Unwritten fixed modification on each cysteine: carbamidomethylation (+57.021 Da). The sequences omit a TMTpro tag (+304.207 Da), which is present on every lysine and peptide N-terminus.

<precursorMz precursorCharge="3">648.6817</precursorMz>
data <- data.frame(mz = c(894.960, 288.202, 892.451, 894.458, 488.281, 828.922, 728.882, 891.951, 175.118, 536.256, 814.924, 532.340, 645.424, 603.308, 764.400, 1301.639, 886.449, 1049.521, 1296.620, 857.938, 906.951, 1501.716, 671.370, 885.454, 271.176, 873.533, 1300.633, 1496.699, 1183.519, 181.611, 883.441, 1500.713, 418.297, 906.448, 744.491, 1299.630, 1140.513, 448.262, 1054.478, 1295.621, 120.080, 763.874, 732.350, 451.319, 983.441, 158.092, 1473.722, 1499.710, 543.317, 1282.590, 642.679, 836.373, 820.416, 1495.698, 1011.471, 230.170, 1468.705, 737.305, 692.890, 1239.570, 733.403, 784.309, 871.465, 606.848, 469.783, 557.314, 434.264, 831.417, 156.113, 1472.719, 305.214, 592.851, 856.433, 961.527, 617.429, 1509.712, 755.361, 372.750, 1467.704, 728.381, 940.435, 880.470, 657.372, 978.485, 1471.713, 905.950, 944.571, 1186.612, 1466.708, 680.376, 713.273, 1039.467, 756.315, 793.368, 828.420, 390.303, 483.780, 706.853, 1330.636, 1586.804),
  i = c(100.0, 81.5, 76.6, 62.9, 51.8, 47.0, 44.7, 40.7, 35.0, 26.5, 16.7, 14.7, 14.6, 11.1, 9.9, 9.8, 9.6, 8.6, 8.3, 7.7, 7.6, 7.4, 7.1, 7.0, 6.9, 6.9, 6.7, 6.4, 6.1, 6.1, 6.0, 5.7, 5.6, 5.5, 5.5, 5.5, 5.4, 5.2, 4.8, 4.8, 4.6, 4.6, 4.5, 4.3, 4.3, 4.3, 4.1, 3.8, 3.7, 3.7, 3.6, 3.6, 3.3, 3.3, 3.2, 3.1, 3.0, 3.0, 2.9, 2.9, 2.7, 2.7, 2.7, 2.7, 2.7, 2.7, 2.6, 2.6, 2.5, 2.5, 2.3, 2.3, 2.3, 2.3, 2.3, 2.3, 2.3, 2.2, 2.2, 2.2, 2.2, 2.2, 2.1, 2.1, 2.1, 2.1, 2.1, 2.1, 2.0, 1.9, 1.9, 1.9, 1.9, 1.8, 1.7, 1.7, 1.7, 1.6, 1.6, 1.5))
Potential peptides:
#1 LNLVEAFVEDAELR and a sodium ion in place of a proton (+21.982 Da), position not fixed by the fragments [strong]
Source protein: DNA mismatch repair protein Msh2 (MSH2, P43246)
Protein positions: 360-373
Neutral mass: 1943.023 Da
Peak identities: 288.202 is y2, 488.281 is y4, 175.118 is y1, 532.340 is b2, 645.424 is b3, 603.308 is y5, 1049.521 is y9, 271.176 is y2-NH3, 1183.519 is y10-NH3, 418.297 is b1, 744.491 is b4, 120.080 is immonium F, 763.874 is y13^2+, 732.350 is y6, 158.092 is y1-NH3, 1282.590 is y11-NH3, 642.679 is parent-H2O^3+, 831.417 is y7, 305.214 is intact tag, 617.429 is a3, 1509.712 is y13-NH3, 755.361 is y13-NH3^2+, 978.485 is y8, 390.303 is a1, 706.853 is y12^2+

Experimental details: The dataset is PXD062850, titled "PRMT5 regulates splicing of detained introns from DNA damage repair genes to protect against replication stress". The sample was obtained from Homo sapiens. The study asks why Merkel cell carcinoma cells are sensitive to PRMT5 inhibition. Cells were treated with a PRMT5 inhibitor for 4, 8 or 12 days and profiled by multiplexed TMT proteomics, alongside CRISPR screening and transcriptome analysis of detained intron splicing. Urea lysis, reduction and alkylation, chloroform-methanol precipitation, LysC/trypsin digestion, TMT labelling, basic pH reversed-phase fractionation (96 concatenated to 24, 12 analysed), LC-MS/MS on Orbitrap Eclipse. Experimental condition: material: Merkel cell carcinoma cells. Digestion of the proteins employed trypsin. Recorded with HCD fragmentation (instrument: Orbitrap Eclipse).